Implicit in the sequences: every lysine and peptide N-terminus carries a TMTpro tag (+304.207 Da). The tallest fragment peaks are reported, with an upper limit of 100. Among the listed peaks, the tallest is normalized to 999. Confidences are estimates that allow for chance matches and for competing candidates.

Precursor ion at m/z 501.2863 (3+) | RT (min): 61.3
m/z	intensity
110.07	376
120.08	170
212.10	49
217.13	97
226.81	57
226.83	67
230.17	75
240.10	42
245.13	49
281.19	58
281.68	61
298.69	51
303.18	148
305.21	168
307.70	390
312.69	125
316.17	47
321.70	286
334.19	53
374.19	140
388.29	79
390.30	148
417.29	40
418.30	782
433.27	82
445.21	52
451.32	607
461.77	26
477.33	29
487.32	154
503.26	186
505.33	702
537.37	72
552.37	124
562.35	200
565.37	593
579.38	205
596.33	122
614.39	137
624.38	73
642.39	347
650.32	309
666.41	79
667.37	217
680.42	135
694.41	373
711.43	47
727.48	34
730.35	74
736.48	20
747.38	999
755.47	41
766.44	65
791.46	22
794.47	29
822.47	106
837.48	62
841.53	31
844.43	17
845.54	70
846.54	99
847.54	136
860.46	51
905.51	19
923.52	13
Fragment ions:
H immonium 110.07
F immonium 120.08
internal PF-CO 217.13
internal PF 245.13
y2+ 303.18
intact tag 305.21
b3-H2O++ 312.69
internal PFA 316.17
b3++ 321.70
y6++ 374.19
a1+ 390.30
b1+ 418.30
internal PFAE 445.21
a2+ 477.33
b2-H2O+ 487.32
y4+ 503.26
b2+ 505.33
a3+ 614.39
b3-H2O+ 624.38
b3+ 642.39
y5+ 650.32
a4+ 727.48
y6-NH3+ 730.35
y6+ 747.38
b4+ 755.47
y7+ 860.46
Sequence: LSHLPFAEQR - secure, 99%
Bonds covered: 7 of 9
Protein: Methyltransferase (Bd1029, Q6MP37)
Observed mass: 1500.837 Da
Looks chimeric with: QYAVALTK/3 at m/z 501.31, with y1+ 451.32, y2+ 552.37, b2+ 596.33, b3+ 667.37, y4+ 736.48, b4+ 766.44, b5+ 837.48

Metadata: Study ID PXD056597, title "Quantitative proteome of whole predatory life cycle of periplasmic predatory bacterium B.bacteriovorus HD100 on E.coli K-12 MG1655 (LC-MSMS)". Organism: Bdellovibrio bacteriovorus HD100. Recorded for this sample: strain: HD100 and K-12 MG1655; material: cell pellet; genotype: wild type; medium: Ca/HEPES buffer. The proteins had been digested by trypsin. Analysis was carried out on Orbitrap Fusion Lumos.